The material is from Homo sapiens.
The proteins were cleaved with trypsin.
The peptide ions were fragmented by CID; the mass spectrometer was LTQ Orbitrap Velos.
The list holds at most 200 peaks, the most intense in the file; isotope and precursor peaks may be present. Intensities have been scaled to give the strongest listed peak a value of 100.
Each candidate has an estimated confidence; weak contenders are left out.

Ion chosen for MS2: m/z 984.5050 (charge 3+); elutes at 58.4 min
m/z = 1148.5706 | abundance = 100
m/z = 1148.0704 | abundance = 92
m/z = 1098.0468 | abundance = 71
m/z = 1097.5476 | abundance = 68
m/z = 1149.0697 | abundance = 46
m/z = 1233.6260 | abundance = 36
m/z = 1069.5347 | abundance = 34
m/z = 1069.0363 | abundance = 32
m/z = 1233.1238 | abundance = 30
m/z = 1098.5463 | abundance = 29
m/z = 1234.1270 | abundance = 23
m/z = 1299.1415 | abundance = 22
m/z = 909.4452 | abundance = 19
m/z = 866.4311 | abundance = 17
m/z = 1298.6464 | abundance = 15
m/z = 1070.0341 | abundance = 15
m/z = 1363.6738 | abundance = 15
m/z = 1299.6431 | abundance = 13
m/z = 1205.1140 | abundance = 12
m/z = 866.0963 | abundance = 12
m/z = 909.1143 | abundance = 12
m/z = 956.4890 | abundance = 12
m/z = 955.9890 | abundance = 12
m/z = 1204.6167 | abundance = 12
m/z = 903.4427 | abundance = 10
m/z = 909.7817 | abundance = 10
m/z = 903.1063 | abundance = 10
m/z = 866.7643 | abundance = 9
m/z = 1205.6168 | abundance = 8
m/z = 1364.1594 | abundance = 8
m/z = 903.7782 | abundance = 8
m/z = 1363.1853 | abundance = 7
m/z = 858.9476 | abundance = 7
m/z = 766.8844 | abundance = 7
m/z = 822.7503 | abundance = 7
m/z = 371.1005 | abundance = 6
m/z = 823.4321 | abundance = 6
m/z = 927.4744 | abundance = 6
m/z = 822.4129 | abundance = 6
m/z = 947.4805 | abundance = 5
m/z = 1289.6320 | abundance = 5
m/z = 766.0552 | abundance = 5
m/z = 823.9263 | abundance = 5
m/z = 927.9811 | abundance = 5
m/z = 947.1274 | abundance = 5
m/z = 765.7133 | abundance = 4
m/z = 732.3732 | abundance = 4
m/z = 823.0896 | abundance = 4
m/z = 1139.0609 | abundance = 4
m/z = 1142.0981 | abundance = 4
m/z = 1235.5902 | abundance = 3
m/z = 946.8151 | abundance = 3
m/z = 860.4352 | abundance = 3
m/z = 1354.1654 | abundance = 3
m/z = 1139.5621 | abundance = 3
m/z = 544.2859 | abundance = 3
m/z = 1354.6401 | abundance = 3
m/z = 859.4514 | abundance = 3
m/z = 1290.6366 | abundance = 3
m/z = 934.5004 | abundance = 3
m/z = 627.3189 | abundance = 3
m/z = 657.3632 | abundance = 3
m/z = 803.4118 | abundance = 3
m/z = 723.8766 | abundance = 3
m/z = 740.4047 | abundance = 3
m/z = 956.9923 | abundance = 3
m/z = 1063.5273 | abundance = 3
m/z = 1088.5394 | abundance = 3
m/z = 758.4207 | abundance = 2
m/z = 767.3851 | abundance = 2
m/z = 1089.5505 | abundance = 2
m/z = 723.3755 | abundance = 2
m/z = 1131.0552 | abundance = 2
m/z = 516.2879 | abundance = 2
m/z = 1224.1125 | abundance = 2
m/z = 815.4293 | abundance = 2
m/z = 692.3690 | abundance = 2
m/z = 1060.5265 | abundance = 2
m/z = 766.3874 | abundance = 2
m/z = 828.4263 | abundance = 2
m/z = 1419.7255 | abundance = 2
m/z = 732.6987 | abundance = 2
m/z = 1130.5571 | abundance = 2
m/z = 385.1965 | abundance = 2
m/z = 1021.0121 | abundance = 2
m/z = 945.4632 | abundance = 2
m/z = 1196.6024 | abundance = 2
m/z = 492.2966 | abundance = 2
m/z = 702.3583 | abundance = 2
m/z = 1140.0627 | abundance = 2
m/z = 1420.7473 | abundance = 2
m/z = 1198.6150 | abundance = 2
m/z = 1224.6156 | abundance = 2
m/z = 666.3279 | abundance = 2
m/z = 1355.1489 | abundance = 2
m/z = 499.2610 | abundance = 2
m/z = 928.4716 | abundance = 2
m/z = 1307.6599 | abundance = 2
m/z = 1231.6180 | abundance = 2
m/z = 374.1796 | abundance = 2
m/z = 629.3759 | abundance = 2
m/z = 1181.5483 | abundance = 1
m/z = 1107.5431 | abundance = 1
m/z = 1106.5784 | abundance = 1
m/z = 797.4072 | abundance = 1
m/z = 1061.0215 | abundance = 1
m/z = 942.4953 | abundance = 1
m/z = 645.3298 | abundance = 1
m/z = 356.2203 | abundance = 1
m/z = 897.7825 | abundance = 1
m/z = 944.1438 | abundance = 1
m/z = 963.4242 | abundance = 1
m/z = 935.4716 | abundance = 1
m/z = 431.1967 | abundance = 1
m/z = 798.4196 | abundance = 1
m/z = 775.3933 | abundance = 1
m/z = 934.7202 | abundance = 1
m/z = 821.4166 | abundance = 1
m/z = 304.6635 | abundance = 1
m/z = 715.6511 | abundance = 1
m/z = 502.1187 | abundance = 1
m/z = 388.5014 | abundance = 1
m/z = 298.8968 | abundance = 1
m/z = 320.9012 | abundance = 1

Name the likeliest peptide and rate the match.
ILEMGITGPEGHALSRPEELEAEAVFR
Confidence: firm

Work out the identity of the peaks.
1148.5706  y21^2 isotope
1148.0704  y21^2
1098.0468  y20^2 isotope
1097.5476  y20^2
1149.0697  y21^2 2nd isotope
1233.6260  y23^2 isotope
1069.5347  y19^2 isotope
1069.0363  y19^2
1233.1238  y23^2
1098.5463  y20^2 2nd isotope
1234.1270  y23^2 2nd isotope
1299.1415  y24^2 isotope
909.4452  y25^3 isotope
866.4311  y24^3 isotope
1298.6464  y24^2
1070.0341  y19^2 2nd isotope
1299.6431  y24^2 2nd isotope
1205.1140  y22^2 isotope
866.0963  y24^3
909.1143  y25^3
956.4890  y17^2 isotope
955.9890  y17^2
1204.6167  y22^2
909.7817  y25^3 2nd isotope
866.7643  y24^3 2nd isotope
1205.6168  y22^2 2nd isotope
1363.1853  y25^2
858.9476  y15^2
766.8844  y13^2
823.4321  y14^2
927.4744  y16^2
947.4805  y17-NH3^2
1289.6320  y11
823.9263  y14^2 isotope
927.9811  y16^2 isotope
1139.0609  y21-H2O^2
1235.5902  b12
1354.1654  y25-H2O^2
1139.5621  y21-H2O^2 isotope
544.2859  b5
1354.6401  y25-NH3^2
859.4514  y15^2 isotope
1290.6366  y11 isotope
934.5004  y8
657.3632  b6
803.4118  y7-H2O
723.8766  y12^2 isotope
740.4047  b7-H2O
956.9923  y17^2 2nd isotope
1063.5273  y9
1088.5394  y20-H2O^2
758.4207  b7
767.3851  y13^2 isotope
723.3755  y12^2
1131.0552  b21^2 isotope
516.2879  a5
1224.1125  y23-H2O^2
815.4293  b8
692.3690  y6
1060.5265  y19-NH3^2
1419.7255  b14
1130.5571  b21^2
492.2966  y4
1140.0627  y21-H2O^2 2nd isotope
1224.6156  y23-H2O^2 isotope
1355.1489  y25-NH3^2 isotope
797.4072  b8-H2O
1061.0215  y19-NH3^2 isotope
645.3298  y11^2
356.2203  b3
431.1967  internal-LEMG
821.4166  y7